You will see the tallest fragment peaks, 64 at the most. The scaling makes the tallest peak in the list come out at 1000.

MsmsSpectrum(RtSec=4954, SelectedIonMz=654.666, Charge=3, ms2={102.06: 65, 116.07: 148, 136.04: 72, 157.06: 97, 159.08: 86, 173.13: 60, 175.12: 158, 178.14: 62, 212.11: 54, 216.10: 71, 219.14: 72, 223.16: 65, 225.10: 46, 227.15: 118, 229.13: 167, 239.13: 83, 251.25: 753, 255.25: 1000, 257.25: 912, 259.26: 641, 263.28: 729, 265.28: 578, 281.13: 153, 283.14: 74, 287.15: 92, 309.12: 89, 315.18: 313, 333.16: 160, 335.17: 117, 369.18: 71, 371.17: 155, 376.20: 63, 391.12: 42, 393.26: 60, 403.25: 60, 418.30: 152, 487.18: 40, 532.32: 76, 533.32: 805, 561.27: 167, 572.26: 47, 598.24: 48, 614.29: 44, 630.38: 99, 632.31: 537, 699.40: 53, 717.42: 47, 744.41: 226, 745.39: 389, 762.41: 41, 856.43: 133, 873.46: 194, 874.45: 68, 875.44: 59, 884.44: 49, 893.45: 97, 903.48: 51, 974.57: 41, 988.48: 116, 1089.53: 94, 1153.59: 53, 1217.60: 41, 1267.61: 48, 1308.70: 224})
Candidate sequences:
1) [TMTpro]-LDPNETNEIANANSR (99%)
Mods: a TMTpro tag on the N-terminus | Molecular formula: C74[13C]7H133N23[15N]2O31 | Backbone bonds with an ion: 12 of 14 | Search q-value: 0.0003 | Neutral mass: 1960.976 Da | Cleavage: one end was not made by the enzyme | Residues whose order the peaks leave open: N11-A12, N13-S14
Peak assignments: [(102.06, "imm(E)"), (175.12, "y1"), (371.17, "internal ANAN"), (376.20, "y3"), (418.30, "b1"), (533.32, "b2"), (561.27, "y5"), (614.29, "y6-H2O"), (630.38, "b3"), (632.31, "y6"), (744.41, "b4"), (745.39, "y7"), (856.43, "b5-NH3"), (873.46, "b5"), (874.45, "y8"), (988.48, "y9"), (1089.53, "y10"), (1217.60, "b8")]

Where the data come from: The sample material stems from Cricetulus griseus. Recorded for this sample: run type: fraction series; strain: CHO-K1 GS; material: cells; extract: tryptic peptides, high pH reversed-phase fraction; fraction: fraction 1. Proteolysis: trypsin. Spectrometer: timsTOF Pro.